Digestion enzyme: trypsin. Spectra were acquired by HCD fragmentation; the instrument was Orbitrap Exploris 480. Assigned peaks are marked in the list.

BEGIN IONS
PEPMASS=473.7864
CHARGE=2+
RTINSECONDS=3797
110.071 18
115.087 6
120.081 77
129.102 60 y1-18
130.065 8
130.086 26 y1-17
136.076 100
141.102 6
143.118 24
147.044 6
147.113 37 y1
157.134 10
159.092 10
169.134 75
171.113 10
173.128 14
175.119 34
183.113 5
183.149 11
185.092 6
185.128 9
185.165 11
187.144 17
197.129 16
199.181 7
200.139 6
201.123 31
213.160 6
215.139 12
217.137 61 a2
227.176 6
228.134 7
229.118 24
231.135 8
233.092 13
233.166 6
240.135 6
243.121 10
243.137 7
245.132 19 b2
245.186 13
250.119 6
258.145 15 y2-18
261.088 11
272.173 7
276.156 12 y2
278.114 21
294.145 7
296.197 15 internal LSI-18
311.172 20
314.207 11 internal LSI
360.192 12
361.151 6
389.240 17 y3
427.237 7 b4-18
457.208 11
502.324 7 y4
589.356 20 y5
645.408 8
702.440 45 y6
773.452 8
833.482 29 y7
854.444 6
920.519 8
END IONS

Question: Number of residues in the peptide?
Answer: 8 residues long.

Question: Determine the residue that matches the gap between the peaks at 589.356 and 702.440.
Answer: A difference of 113.084 is observed; it matches leucine or isoleucine (L/I), residue mass 113.084.

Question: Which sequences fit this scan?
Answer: IMLSILEK, near certain, 99%

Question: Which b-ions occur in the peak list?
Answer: b2.